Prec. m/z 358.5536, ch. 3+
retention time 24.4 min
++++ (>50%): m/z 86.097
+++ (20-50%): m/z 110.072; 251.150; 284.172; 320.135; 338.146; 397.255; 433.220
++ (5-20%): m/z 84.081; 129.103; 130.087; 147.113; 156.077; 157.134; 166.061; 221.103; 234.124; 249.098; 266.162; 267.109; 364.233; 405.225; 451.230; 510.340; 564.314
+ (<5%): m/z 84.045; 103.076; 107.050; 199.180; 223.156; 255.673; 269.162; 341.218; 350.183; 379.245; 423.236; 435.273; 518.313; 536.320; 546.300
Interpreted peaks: y1 +K 147.11; y2 +H 284.17; y3 +I 397.26; y4 +I 510.34; y4²⁺ 255.67; b2 +EH 267.11; b3 +A 338.15; b4 +L 451.23; b5 +L 564.31; y1-H2O 129.10; y1-NH3 130.09; y2-H2O 266.16; y3-H2O 379.25; b2-H2O 249.10; b3-H2O 320.14; b4-H2O 433.22; b5-H2O 546.30; a4 423.24; a5 536.32; IH-CO internal 223.16; IH internal 251.15; IIH internal 364.23; HALL internal 435.27; imm E-H2O 84.05; imm K-NH3 84.08; imm L/I 86.10; imm H 110.07
What it could be: {"EHALLIIHK": 0.99}
Calculated monoisotopic mass: 1072.6393 Da | Intensity explained: 86% | Bond coverage: 7 of 8 | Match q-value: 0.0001 | Stretches of unproven order: E1-H2

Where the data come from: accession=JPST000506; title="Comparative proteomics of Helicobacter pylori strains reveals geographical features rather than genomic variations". Recorded for this sample: organism: Helicobacter pylori. Digestion was done with trypsin.